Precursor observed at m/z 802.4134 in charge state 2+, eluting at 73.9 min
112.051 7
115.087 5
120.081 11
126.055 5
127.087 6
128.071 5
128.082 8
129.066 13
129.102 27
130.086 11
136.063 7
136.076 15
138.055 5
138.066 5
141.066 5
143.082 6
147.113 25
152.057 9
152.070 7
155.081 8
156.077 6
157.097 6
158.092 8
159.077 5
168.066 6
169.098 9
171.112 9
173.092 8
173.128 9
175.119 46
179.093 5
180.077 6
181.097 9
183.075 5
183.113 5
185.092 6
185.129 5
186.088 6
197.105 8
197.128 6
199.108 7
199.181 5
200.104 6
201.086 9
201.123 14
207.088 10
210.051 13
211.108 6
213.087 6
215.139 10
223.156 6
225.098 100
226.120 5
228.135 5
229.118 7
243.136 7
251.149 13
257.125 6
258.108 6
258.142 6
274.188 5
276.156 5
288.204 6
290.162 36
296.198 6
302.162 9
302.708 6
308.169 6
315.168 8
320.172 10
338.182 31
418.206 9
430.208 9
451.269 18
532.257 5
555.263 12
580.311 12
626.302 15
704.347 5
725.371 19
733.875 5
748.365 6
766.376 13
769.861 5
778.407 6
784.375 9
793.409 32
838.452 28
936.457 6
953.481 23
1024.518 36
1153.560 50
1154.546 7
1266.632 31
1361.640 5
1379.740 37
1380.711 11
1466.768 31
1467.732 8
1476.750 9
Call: HSLLEADIVAHQDR
ID confidence: near certain, 99%
Modifications: none
Formula: C68H110N22O23
Theoretical neutral mass: 1602.8114 Da
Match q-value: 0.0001
Protein: Spectrin alpha chain (spc-1, Q21408)
Residues whose order the peaks leave open: Q12-D13
Marked peaks:
ion	m/z
y1-NH3	158.092
VA internal	171.112
EA-CO internal	173.092
SL-CO internal	173.128
y1	175.119
EA-H2O internal	183.075
SL-H2O internal	183.113
a2	197.105
EA internal	201.086
SL internal	201.123
b2-H2O	207.088
LE-CO internal	215.139
b2	225.098
DI internal	229.118
LE internal	243.136
b3-H2O	320.172
b3	338.182
y3	418.206
b4	451.269
y4	555.263
b5	580.311
y5	626.302
y6	725.371
y13++	733.875
b7-H2O	748.365
b7	766.376
precursor-H2O++	793.409
y7	838.452
y8-NH3	936.457
y8	953.481
y9	1024.518
y10	1153.560
y11	1266.632
y12	1379.740
y13	1466.768

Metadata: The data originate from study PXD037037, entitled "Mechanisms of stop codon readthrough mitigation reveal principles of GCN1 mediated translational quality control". Species listed for the study: Caenorhabditis elegans and Homo sapiens. Cleaved with trypsin. Instrument: Q Exactive HF, HCD.